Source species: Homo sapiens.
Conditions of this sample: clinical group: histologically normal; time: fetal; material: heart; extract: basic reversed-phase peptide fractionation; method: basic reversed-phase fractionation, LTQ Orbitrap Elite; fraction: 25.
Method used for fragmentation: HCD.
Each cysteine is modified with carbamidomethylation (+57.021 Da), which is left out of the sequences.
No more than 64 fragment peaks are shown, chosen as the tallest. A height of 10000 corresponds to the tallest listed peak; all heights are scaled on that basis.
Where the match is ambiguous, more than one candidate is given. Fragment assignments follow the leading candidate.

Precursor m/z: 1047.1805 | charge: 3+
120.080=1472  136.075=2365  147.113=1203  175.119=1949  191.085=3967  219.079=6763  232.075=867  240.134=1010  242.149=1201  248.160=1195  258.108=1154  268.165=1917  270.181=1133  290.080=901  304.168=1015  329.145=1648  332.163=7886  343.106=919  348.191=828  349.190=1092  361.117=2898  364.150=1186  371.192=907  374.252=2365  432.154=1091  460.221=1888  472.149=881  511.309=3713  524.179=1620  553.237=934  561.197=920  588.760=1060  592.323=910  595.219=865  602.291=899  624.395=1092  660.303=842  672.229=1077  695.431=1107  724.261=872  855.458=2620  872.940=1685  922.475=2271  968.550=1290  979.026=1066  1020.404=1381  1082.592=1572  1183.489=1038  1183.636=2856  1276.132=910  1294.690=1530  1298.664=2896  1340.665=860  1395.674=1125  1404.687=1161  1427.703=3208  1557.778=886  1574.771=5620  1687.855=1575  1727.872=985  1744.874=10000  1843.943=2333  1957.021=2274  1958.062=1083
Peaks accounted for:
175.12	y1
374.25	y3
511.31	y4
624.40	y5
695.43	y6
855.46	y7
968.55	y8
1082.59	y9
1183.64	y10
592.32	y10++
1298.66	y11
1427.70	y12
1574.77	y13
1687.86	y14
1744.87	y15
872.94	y15++
1843.94	y16
922.48	y16++
1957.02	y17
979.03	y17++
1276.13	y22++
1404.69	y24++
219.08	b2
332.16	b3
460.22	b4
660.30	b6
1020.40	b9
1183.49	b10
1727.87	y15-NH3
1395.67	y24-H2O++
268.17	b3-CH4SO
191.09	a2
304.17	a3
232.08	int. AC
242.15	int. LQ
258.11	int. QE
270.18	int. LVG
290.08	int. CE
329.15	int. QEA
343.11	int. EAC-H2O
348.19	int. AYL
361.12	int. EAC
364.15	int. EAY
371.19	int. LQE
432.15	int. ACEA
524.18	int. CEAY
120.08	imm. F
136.08	imm. Y
Putative peptide: M(+15.99)ALQEACEAYLVGLFEDTNLCAIHAKR (99%)
Mods: oxidation on M1
Elemental formula: C135H215N37O43S3
Calculated mass: 3138.4937 Da
Bonds covered: 22 of 26
Source protein: Histone H3.1 (H3C1, P68431)
Residues whose order the peaks leave open: M1-A2, C7-A9, A25-K26